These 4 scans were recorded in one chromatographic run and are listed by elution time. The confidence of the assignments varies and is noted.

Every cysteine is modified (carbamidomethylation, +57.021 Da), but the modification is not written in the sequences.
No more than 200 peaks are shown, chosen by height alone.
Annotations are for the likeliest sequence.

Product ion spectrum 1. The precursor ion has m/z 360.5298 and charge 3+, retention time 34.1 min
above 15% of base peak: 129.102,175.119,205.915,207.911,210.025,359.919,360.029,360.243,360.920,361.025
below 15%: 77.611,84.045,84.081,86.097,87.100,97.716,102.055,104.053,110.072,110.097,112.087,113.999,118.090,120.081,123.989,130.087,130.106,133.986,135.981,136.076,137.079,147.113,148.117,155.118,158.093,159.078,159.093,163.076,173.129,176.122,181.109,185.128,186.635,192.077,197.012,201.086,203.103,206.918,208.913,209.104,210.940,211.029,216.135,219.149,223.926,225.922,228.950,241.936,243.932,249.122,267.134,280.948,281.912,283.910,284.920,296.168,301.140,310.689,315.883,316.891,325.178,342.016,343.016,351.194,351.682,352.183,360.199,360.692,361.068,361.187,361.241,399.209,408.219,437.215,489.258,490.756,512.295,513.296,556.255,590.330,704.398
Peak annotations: none made
Peptide call: no reliable match

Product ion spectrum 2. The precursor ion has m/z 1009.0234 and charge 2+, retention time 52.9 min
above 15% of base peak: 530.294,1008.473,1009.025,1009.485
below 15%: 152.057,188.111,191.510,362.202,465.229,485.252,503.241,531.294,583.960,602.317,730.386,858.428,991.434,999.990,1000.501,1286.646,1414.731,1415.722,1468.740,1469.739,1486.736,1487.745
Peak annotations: none made
Peptide call: unknown
A peptide near this m/z would explain some peaks: KSSAEVQQTQQASIPASQK (2+), giving 362.202 y3, 530.294 y5, 602.317 b6, 858.428 b8, 1414.731 y13

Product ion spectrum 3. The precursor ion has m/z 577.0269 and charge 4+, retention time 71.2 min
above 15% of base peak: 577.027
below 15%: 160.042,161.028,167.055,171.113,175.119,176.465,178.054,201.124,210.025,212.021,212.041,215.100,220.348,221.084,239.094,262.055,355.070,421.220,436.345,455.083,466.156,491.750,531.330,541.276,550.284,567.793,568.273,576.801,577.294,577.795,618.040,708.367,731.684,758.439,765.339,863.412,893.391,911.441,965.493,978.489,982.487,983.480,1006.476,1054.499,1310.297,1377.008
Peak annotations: none made
Peptide call: no reliable match

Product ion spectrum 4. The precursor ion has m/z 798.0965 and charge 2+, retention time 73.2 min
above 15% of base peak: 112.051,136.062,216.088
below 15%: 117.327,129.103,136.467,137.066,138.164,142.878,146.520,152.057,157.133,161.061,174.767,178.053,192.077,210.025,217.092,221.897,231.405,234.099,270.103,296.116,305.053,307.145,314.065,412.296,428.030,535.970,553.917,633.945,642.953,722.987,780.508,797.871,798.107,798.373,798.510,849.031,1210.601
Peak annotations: none made
Peptide call: unidentified

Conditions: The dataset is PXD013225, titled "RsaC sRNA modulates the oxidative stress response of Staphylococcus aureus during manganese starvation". The sample derives from Staphylococcus aureus. Sample conditions: material: cytoplasmic proteins; method: label-free nanoLC-MS/MS. Peptides were produced with trypsin as the protease.